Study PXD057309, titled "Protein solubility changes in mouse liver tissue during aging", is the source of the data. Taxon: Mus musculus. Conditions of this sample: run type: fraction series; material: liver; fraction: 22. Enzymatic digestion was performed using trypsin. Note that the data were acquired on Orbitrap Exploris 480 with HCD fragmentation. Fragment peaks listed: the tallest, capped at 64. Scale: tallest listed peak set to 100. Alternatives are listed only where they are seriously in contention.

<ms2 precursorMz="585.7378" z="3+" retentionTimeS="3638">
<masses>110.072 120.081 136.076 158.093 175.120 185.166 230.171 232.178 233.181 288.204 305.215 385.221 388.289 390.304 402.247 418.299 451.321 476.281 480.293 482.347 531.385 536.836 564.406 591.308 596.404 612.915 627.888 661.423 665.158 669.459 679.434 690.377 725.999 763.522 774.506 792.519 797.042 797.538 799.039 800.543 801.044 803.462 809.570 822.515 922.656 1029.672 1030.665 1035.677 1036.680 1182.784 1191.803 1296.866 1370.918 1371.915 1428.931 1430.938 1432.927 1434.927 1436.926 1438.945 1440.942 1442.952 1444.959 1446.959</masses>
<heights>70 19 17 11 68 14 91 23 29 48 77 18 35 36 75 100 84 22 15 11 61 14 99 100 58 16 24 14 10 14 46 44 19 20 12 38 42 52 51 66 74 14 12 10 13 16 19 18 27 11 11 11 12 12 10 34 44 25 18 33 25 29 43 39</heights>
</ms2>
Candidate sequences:
1. [TMTpro]-IIK[TMTpro]DILK[TMTpro] | 0.75
2. [TMTpro]-IIK[TMTpro]IDLK[TMTpro] | 0.20
Ion assignments (best match): tag ion = 305.215; a1 = 390.304; b1 = 418.299; y1 = 451.321; b3++ = 482.347; b2 = 531.385; y2 = 564.406; b5++ = 596.404; y5++ = 612.915; int. IK[TMTpro]D = 661.423; y6++ = 669.459; y4-H2O = 774.506; y4 = 792.519; b5 = 1191.803